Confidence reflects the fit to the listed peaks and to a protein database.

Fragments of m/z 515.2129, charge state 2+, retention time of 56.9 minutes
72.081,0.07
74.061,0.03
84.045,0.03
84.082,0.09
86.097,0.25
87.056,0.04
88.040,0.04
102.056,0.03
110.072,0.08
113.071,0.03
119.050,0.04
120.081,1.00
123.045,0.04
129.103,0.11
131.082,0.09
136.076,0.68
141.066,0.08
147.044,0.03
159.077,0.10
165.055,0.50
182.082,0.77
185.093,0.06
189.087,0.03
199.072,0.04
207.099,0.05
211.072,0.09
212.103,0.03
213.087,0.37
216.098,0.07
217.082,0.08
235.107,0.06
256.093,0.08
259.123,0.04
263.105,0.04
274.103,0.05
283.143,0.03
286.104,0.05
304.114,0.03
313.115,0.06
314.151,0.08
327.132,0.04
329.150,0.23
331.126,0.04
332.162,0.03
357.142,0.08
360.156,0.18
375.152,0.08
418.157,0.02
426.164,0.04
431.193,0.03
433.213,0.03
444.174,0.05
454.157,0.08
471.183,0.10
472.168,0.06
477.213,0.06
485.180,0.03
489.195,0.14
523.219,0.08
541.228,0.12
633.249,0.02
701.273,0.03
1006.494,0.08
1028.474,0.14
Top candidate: ASDTNPDFY
Assignment confidence: firm, 99%
Modified residues: none; Elemental formula: C45H60N10O18; Calculated monoisotopic mass: 1028.4087 Da; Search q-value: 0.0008; Species: Homo sapiens; Observed mass: 1028.411 Da; Stretches of unproven order: A1-S2
Matched peaks: 74.061 = imm T, 87.056 = imm N, 88.040 = imm D, 120.081 = imm F, 131.082 = a2, 136.076 = imm Y, 141.066 = b2-H2O, 159.077 = b2, 182.082 = y1, 185.093 = internal PD-CO, 189.087 = internal DT-CO, 199.072 = internal DT-H2O, 212.103 = internal NP, 213.087 = internal PD, 216.098 = internal TN, 217.082 = internal DT, 235.107 = internal DF-CO, 256.093 = b3-H2O, 263.105 = internal DF, 274.103 = b3, 286.104 = internal SDT-H2O, 304.114 = internal SDT, 313.115 = internal DTN-H2O, 327.132 = internal NPD, 329.150 = y2, 331.126 = internal DTN, 357.142 = b4-H2O, 360.156 = internal PDF, 375.152 = b4, 418.157 = internal SDTN, 426.164 = y3-H2O, 444.174 = y3, 471.183 = b5-H2O, 472.168 = b5-NH3, 489.195 = b5, 523.219 = y4-H2O, 541.228 = y4, 701.273 = b7

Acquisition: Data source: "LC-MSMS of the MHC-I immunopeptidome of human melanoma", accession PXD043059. The sample was obtained from Homo sapiens. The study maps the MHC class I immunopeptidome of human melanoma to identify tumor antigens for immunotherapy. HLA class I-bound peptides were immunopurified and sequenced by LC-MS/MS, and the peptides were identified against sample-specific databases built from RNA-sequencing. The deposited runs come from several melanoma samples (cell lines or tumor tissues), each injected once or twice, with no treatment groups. Note that the peptides were measured with no protease digestion. Mass spectrometer: orbitrap.